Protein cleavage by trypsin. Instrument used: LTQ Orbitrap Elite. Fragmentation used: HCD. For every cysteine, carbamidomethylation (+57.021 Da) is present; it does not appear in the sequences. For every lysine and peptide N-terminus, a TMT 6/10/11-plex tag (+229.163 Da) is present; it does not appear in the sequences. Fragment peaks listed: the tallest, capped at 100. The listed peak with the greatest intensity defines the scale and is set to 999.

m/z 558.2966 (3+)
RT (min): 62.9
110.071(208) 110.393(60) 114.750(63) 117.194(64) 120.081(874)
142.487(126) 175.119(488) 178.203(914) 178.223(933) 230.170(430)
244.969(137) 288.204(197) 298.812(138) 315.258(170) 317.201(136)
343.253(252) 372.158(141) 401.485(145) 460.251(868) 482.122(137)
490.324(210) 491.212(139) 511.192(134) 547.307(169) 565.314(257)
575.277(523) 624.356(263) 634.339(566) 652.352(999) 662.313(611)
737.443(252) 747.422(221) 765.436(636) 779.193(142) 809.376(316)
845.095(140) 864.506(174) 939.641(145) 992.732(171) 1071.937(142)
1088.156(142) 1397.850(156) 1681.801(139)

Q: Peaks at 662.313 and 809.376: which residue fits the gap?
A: Observed difference: 147.063. Matching residue: phenylalanine (F). Residue mass: 147.068.

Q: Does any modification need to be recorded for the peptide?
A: Yes. On the peptide: deamidation on N9.

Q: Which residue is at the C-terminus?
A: Arginine (R)

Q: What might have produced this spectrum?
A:
1. SFTSLVFSN[Deamidated]GVER, very strong, 99%

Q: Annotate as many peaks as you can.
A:
652.35 b4
120.08 F immonium
460.25 y4
765.44 b5
662.31 y6
634.34 b4-H2O
575.28 y5
175.12 y1
230.17 whole tag
809.38 y7
624.36 a4
565.31 b3
737.44 a5
747.42 b5-H2O
864.51 b6
547.31 b3-H2O
317.20 b1

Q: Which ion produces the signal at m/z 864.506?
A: The ion at m/z 864.506 is b6, corresponding to the first 6 residues (SFTSLV), charge 1+.